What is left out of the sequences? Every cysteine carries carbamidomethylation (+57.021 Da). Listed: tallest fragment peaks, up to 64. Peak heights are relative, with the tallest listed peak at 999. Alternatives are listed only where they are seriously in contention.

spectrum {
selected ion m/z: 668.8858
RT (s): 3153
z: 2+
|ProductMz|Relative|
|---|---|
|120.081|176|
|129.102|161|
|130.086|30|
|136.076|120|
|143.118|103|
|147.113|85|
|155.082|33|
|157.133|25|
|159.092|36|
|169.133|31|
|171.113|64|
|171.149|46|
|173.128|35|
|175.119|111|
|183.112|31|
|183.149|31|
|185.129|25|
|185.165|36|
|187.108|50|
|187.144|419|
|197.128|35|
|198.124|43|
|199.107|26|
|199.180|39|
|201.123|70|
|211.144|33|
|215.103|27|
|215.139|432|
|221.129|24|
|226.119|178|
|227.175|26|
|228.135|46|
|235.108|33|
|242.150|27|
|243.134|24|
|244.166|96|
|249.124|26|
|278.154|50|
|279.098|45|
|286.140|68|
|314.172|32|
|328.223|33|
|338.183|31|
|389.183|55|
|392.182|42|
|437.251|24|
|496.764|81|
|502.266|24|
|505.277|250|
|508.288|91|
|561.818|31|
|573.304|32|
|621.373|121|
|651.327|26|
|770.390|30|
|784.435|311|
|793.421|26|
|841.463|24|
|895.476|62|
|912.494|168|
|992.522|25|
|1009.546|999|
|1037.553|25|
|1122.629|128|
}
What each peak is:
ion	m/z
y1 +R	175.119
y2 +Y	338.183
y3 +V	437.251
y4 +A	508.288
y5 +L	621.373
y6 +Y	784.435
y7 +Q	912.494
y8 +P	1009.546
y8++	505.277
y9 +L	1122.629
y9++	561.818
b2 +TL	215.139
b3 +L	328.223
y7-NH3	895.476
y8-NH3	992.522
y8-NH3++	496.764
b2-H2O	197.128
a2	187.144
internal AV-CO	143.118
internal LA-CO	157.133
internal AV	171.113
internal LP-CO	183.149
internal LA	185.129
internal PQ-CO	198.124
internal LL-CO	199.180
internal LP	211.144
internal PQ	226.119
internal LL	227.175
internal PQY	389.183
internal LPQY	502.266
internal PQYLA	573.304
immonium Y	136.076
Rank 1: TLLPQYLAVYR
Estimated confidence: 99%
Elemental formula: C64H101N15O16 | Calculated monoisotopic mass: 1335.7551 Da | Cleavages seen: 9 of 10 | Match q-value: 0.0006 | Measured neutral mass: 1335.757 Da | Residues the ladder does not order: T1-L2

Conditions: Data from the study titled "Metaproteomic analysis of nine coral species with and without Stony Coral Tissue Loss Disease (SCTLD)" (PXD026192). Sample details: organism: Dichocoenia stokesii; material: coral nubbin (tissue with skeleton). Proteolysis: trypsin. The spectra were recorded on Orbitrap Fusion Lumos.